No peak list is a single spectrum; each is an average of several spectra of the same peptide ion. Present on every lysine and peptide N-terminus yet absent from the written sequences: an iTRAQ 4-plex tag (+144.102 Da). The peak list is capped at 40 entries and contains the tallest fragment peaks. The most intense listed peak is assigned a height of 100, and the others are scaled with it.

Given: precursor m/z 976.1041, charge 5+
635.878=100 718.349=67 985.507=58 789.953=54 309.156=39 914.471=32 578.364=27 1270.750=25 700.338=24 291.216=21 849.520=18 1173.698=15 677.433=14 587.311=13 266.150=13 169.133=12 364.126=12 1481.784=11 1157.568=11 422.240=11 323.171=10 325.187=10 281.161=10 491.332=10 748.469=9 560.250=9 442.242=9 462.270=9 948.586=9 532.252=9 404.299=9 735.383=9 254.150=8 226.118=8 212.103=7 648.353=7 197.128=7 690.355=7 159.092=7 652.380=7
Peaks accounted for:
291.216  y(1)
404.299  y(2)
491.332  y(3)
578.364  y(4)
677.433  y(5)
748.469  y(6)
849.520  y(7)
948.586  y(8)
1173.698  y(10)
1270.750  y(11)
635.878  y(11)^2
789.953  y(14)^2
718.349  b(6)
914.471  b(8)
985.507  b(9)
700.338  b(6)-H2O
690.355  a(6)
169.133  PV-CO internal
197.128  PV internal
212.103  NP internal
226.118  QP internal
254.150  PGV internal
309.156  NPP internal
323.171  PPQ internal
325.187  QPV internal
364.126  PVS(ph) internal
422.240  PPQV internal
560.250  PVS(ph)PV internal
159.092  immonium W
Leading candidate: SPSSSQPVAPVS(ph)PVWSPGVAPAQRPAFSTSNPPNPPQVTAVSSIK
Est. probability: 50%
Close rivals: SPSSSQPVAPVSPVWS(ph)PGVAPAQRPAFSTSNPPNPPQVTAVSSIK (prob. 30%); SPSSSQPVAPVSPVWSPGVAPAQRPAFS(ph)TSNPPNPPQVTAVSSIK (prob. 5%)
Too few site-determining ions to place the modification firmly.
From protein: Synaptopodin-2 (Synpo2, Q91YE8); Position in protein: 756-800; Taxon: Mus musculus

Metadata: Sample from Mus musculus. Acquired with HCD fragmentation.